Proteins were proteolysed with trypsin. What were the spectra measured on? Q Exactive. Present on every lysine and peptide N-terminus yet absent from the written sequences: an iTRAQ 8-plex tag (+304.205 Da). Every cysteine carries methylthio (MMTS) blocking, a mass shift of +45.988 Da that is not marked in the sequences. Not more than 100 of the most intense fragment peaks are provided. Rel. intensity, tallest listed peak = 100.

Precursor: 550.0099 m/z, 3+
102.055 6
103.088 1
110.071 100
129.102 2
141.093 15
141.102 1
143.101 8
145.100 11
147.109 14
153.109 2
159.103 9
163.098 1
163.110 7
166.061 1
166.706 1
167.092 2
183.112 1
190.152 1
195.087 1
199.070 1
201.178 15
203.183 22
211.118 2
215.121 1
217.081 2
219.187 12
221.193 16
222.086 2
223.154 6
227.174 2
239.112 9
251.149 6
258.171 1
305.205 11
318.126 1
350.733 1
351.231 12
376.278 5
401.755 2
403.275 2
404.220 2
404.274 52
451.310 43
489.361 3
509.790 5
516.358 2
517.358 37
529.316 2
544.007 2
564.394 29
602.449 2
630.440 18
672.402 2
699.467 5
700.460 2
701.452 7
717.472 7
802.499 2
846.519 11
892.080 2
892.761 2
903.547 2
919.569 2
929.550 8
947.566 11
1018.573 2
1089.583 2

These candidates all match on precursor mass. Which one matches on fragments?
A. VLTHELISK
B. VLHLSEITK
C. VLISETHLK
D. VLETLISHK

Candidate C: VLISETHLK. Ion matches (b and y): 3 for A, 3 for B, 14 for C and 3 for D.

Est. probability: 99%
Fragment annotation:
y1 451.310
y2 564.394
y3 701.452
y3++ 351.231
y4 802.499
y4++ 401.755
y6 1018.573
y6++ 509.790
b1 404.274
b2 517.358
b3 630.440
b4 717.472
b5 846.519
b6 947.566
b4-H2O 699.467
b6-H2O 929.550
a1 376.278
a2 489.361
a3 602.449
a6 919.569
precursor-H2O+++ 544.007
internal-SE-H2O 199.070
internal-TH-CO 211.118
internal-SE 217.081
internal-HL-CO 223.154
internal-LI 227.174
internal-TH 239.112
internal-HL 251.149
internal-SET 318.126
E immonium 102.055
H immonium 110.071